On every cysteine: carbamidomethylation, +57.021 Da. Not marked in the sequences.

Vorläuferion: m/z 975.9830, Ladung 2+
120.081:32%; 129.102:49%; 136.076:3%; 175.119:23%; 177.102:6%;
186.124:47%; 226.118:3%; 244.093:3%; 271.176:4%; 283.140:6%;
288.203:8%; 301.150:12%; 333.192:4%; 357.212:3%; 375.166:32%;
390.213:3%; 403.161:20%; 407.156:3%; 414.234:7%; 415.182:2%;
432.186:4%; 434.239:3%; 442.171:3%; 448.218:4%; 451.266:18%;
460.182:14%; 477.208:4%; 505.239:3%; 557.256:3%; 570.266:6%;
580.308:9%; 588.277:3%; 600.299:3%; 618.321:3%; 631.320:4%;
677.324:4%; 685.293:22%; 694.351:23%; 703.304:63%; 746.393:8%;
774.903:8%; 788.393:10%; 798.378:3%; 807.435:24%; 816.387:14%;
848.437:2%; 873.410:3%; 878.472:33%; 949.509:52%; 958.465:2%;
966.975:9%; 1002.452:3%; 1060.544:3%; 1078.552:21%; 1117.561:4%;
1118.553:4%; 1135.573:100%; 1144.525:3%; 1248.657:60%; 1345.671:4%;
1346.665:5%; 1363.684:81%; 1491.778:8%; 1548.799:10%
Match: (-17.03)-QSGFGKDLGEAALNEYLR (99%)
PTMs: cyclisation to pyroglutamate on the N-terminus
Theoretical neutral mass: 1949.9483 Da
Share of listed intensity explained: 91%
Measured neutral mass: 1949.951 Da
Peaks accounted for:
ion	m/z
y1 +R	175.119
y2 +L	288.203
y3 +Y	451.266
y4 +E	580.308
y5 +N	694.351
y6 +L	807.435
y7 +A	878.472
y8 +A	949.509
y9 +E	1078.552
y10 +G	1135.573
y11 +L	1248.657
y12 +D	1363.684
y13 +K	1491.778
y13 2+	746.393
y14 +G	1548.799
y14 2+	774.903
y15 2+ +F	848.437
b4	403.161
b5 +G	460.182
b6 +K	588.277
b7 +D	703.304
b8 +L	816.387
b9 +G	873.410
b10 +E	1002.452
b12 +AA	1144.525
y2-NH3	271.176
y3-NH3	434.239
y5-NH3	677.324
y9-H2O	1060.544
y10-H2O	1117.561
y10-NH3	1118.553
y12-H2O	1345.671
y12-NH3	1346.665
b5-H2O	442.171
b6-H2O	570.266
b7-H2O	685.293
b8-H2O	798.378
a4	375.166
a5	432.186
a8	788.393
prec-H2O 2+	966.975
int GK	186.124
int NE	244.093
int GKD	301.150
int FGK	333.192
int KDL	357.212
int GFGK	390.213
int NEY	407.156
int GKDL	414.234
int DLGE	415.182
int FGKD	448.218
F immonium	120.081
Y immonium	136.076

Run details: The sample was taken from Homo sapiens. Sample conditions: clinical group: histologically normal; time: fetal; material: liver; extract: basic reversed-phase peptide fractionation; method: basic reversed-phase fractionation, LTQ Orbitrap Elite; fraction: 15. The protein sample was treated with trypsin for digestion. Note that fragmentation was by HCD.